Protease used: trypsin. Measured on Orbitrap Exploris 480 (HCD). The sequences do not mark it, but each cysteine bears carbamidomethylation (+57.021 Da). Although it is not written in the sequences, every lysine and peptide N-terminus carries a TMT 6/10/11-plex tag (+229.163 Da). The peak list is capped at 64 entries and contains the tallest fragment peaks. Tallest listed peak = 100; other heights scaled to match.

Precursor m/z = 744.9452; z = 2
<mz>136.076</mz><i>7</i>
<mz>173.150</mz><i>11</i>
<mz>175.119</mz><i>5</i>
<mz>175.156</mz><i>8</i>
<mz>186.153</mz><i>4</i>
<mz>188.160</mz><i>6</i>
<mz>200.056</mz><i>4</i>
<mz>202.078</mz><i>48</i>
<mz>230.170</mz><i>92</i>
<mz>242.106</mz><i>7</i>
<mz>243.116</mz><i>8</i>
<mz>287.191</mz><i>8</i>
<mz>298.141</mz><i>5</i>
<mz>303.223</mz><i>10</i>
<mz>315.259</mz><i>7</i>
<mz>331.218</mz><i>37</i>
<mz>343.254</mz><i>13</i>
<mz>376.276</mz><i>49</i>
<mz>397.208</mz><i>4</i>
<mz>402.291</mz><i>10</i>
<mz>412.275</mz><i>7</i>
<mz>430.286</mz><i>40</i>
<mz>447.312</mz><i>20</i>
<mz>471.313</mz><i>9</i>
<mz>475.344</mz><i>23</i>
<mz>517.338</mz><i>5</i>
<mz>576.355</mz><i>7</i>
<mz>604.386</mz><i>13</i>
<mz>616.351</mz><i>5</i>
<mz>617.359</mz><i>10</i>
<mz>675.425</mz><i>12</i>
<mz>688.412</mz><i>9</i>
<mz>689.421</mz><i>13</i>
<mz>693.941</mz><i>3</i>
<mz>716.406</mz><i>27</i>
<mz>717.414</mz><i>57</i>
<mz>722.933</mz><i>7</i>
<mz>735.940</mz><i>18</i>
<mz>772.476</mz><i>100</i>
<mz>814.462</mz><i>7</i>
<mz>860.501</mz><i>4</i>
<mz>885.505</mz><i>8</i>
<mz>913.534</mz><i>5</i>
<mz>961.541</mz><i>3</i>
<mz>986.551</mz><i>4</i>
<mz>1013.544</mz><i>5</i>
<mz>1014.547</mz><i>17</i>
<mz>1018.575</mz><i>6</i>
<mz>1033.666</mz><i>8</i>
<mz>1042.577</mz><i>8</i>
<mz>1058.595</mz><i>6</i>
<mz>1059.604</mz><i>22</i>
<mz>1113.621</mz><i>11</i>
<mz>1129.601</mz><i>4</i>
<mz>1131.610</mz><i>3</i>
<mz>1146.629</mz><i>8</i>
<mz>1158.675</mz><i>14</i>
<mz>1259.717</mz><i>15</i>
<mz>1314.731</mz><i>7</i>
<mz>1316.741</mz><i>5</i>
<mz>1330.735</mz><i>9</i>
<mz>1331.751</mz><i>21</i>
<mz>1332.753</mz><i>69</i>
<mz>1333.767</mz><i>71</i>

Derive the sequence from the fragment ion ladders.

The 2+ precursor ion, m/z 744.9452, has neutral mass 1487.876 Da.

y series from the C-terminal end, starting value H2O + H+ (19.018):
y1 376.276: +357.258 = K(+229.16)
y2 447.312: +71.036 = A
y3 576.355: +129.043 = E
y4 675.425: +99.070 = V
y6 860.501: +185.076 = tentatively A + N, or G + Q, order unknown
y7 961.541: +101.040 = T
y8 1018.575: +57.034 = G
y9 1146.629: +128.054 = Q
From the final y ion to the full peptide (MH+): 342.25 = L/I with the terminal +229.16

Start at 1.007 (a proton) and follow the b series from the N-terminus:
b1 343.254: +342.247 = L/I with the terminal +229.16
b2 471.313: +128.059 = Q
b 814.462: +343.149 = a gap, not read here
b 913.534: +99.072 = V
b 1042.577: +129.043 = E
b 1113.621: +71.044 = A
MH+ less water exceeds the last b ion by 357.25, corresponding to K(+229.16)

Together the steps give LQGT<gap 185.076>VEAK, with each open stretch written as its mass. Each L may be isoleucine.

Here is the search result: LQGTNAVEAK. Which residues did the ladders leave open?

- NA: calculated 185.080, observed 185.076
Total: 1487.871 Da calculated, 1487.876 Da from the precursor.

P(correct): 99%
Peak annotations: 230.170 whole tag, 315.259 a1, 343.254 b1, 376.276 y1, 430.286 y2-NH3, 447.312 y2, 471.313 b2, 576.355 y3, 675.425 y4, 735.940 p-H2O++, 814.462 b6, 860.501 y6, 913.534 b7, 961.541 y7, 1018.575 y8, 1042.577 b8, 1113.621 b9, 1129.601 y9-NH3, 1146.629 y9